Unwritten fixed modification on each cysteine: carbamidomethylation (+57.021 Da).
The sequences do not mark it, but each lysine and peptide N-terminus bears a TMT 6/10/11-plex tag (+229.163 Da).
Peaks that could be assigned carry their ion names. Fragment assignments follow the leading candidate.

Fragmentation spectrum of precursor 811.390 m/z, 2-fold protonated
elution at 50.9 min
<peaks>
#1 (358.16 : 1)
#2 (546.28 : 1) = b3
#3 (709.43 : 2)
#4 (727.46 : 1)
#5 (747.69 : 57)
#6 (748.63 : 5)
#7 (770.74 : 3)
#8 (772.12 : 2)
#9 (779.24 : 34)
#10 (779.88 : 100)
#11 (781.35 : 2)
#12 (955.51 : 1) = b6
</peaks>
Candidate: QGMYVM[Oxidation]PFM[Oxidation]TR (85%); or something unlisted (15%)
Modifications: oxidation on M6 and oxidation on M9
Molecular formula: C68[13C]4H113N16[15N]O19S3
Calculated mass: 1620.7665 Da
Matched intensity: 1%
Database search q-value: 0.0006
Protein match: Photosystem II CP47 reaction center protein (PCAL00307_LOCUS18844, A0A7S4ECA0)
Protein positions: 58-68
Observed mass: 1620.765 Da

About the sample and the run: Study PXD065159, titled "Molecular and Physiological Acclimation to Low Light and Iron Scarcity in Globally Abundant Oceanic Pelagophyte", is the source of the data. The material is from Pelagomonas calceolata. Sample details: strain: CCMP1756; material: cells; medium: Aquil synthetic seawater; mixed conditions: iron replete, deplete and resupply at high and low light, day and night, plus pooled reference; fraction: 4. Proteins were proteolysed with trypsin. Note that the data were acquired on LTQ Orbitrap Velos with CID fragmentation. The fragment scans are low resolution (about ±0.5 m/z).